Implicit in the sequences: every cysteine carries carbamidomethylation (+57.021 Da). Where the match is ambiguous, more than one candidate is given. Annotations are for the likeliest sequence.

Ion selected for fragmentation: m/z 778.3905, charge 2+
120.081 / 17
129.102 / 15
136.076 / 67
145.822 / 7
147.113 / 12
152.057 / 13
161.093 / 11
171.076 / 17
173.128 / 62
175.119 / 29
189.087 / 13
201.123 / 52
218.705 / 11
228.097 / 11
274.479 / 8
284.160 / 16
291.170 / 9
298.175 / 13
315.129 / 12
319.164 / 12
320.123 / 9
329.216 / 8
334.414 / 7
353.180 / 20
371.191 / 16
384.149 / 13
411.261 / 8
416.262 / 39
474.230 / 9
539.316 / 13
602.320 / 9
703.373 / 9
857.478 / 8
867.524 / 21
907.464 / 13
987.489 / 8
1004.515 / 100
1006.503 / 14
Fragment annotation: 175.119 [y1 +R] | 416.262 [y3 +QL] | 602.320 [y5 +AD] | 703.373 [y6 +T] | 907.464 [y8 +GF] | 1004.515 [y9 +P] | 201.123 [b2 +SL] | 987.489 [y9-NH3] | 284.160 [b3-H2O] | 371.191 [b4-H2O] | 173.128 [a2] | 161.093 [int(TS-CO)] | 171.076 [int(TS-H2O)] | 189.087 [int(TS)] | 315.129 [int(ADQ)] | 120.081 [Imm-F] | 136.076 [Imm-Y]
Likeliest peptide: SLTSYPGFTADQLR (very high, 99%)
Modifications: none | Molecular formula: C69H106N18O23 | Precursor mass error: -0.9 ppm | Bonds covered: 7 of 13 | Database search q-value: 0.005 | From protein: Ice nucleation protein (PROFUN_00189, A0A2P6P0Y4) | Location: 347-360 | Taxon: Planoprotostelium fungivorum | Specificity: one end was not made by the enzyme

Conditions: Protein digestion was performed with trypsin. For these measurements the instrument was Q Exactive HF.